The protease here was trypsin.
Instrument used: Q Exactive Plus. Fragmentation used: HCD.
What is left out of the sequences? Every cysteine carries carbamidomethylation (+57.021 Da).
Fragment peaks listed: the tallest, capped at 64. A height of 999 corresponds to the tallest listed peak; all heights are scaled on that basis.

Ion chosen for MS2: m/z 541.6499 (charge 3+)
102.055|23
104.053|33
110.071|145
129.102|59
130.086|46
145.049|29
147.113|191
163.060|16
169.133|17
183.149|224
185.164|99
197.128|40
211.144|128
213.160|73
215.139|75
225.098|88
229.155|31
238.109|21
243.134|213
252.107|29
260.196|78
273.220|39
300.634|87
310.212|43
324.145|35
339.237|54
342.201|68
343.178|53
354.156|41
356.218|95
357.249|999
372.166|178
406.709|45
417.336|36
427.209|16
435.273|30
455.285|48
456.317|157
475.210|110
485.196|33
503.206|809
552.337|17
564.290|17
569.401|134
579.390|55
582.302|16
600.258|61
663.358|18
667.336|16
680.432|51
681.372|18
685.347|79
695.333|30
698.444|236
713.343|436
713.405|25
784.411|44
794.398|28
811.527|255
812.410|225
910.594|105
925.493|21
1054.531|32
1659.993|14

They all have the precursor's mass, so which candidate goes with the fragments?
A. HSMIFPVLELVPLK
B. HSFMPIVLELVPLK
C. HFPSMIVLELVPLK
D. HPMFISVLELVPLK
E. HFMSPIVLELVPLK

B

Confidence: 0.99
Matched peaks:
* 102.055 = imm(E)
* 104.053 = imm(M)
* 110.071 = imm(H)
* 129.102 = y1-H2O
* 130.086 = y1-NH3
* 147.113 = y1
* 169.133 = internal-VP-CO
* 183.149 = internal-PI-CO
* 185.164 = internal-IV-CO
* 197.128 = internal-VP
* 211.144 = internal-PI
* 213.160 = internal-IV
* 215.139 = internal-LE-CO
* 225.098 = b2
* 243.134 = internal-LE
* 252.107 = b4++
* 260.196 = y2
* 300.634 = b5++
* 310.212 = internal-PIV
* 339.237 = y3-H2O
* 342.201 = internal-VLE
* 354.156 = b3-H2O
* 356.218 = internal-LEL
* 357.249 = y3
* 372.166 = b3
* 406.709 = b7++
* 455.285 = internal-IVLE
* 456.317 = y4
* 475.210 = a4
* 485.196 = b4-H2O
* 503.206 = b4
* 552.337 = internal-PIVLE
* 569.401 = y5
* 600.258 = b5
* 680.432 = y6-H2O
* 685.347 = a6
* 695.333 = b6-H2O
* 698.444 = y6
* 713.343 = b6
* 784.411 = a7
* 794.398 = b7-H2O
* 811.527 = y7
* 812.410 = b7
* 910.594 = y8
* 925.493 = b8
* 1054.531 = b9